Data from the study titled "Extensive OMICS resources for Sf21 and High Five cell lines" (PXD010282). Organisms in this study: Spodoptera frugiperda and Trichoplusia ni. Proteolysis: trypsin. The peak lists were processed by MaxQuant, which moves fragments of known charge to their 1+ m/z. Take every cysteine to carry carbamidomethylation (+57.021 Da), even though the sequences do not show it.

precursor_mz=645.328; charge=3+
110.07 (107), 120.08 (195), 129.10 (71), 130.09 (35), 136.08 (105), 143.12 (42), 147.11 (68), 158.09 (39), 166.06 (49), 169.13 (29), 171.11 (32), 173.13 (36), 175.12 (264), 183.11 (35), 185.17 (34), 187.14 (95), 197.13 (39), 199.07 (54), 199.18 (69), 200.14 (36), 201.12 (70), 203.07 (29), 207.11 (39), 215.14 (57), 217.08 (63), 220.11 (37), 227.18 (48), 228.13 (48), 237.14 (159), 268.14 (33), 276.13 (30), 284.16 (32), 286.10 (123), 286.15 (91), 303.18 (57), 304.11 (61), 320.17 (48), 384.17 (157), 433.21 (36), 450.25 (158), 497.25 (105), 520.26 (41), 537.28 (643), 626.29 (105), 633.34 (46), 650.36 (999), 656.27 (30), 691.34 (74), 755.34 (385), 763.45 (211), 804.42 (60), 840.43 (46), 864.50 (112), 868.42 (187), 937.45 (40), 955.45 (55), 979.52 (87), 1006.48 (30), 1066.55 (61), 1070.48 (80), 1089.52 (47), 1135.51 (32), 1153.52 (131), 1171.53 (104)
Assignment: VHM(ox)IEELSDTIISFQR
Probability: 99%
Share of listed intensity explained: 87% | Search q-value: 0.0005 | Observed mass: 1932.962 Da | Stretches of unproven order: V1-H2
Labelled peaks:
110.07 107 imm H
120.08 195 imm F
129.10 71 unknown
130.09 35 unknown
136.08 105 unknown
143.12 42 unknown
147.11 68 unknown
158.09 39 y1-NH3
166.06 49 unknown
169.13 29 unknown
171.11 32 unknown
173.13 36 int LS-CO
175.12 264 y1
183.11 35 int LS-H2O
185.17 34 unknown
187.14 95 int TI-CO
197.13 39 int TI-H2O
199.07 54 int DT-H2O
199.18 69 int II-CO
200.14 36 unknown
201.12 70 int LS
203.07 29 int SD
207.11 39 unknown
215.14 57 int TI
217.08 63 int DT
220.11 37 unknown
227.18 48 int II
228.13 48 unknown
237.14 159 b2
268.14 33 unknown
276.13 30 int FQ
284.16 32 unknown
286.10 123 int SDT-H2O
286.15 91 y2-NH3
303.18 57 y2
304.11 61 int SDT
320.17 48 b3-CH4SO
384.17 157 b3
433.21 36 unknown
450.25 158 y3
497.25 105 b4
520.26 41 y4-NH3
537.28 643 y4
626.29 105 b5
633.34 46 y5-NH3
650.36 999 y5
656.27 30 unknown
691.34 74 b6-CH4SO
755.34 385 b6
763.45 211 y6
804.42 60 b7-CH4SO
840.43 46 a7
864.50 112 y7
868.42 187 b7
937.45 40 b8-H2O
955.45 55 b8
979.52 87 y8
1006.48 30 b9-CH4SO
1066.55 61 y9
1070.48 80 b9
1089.52 47 unknown
1135.51 32 unknown
1153.52 131 b10-H2O
1171.53 104 b10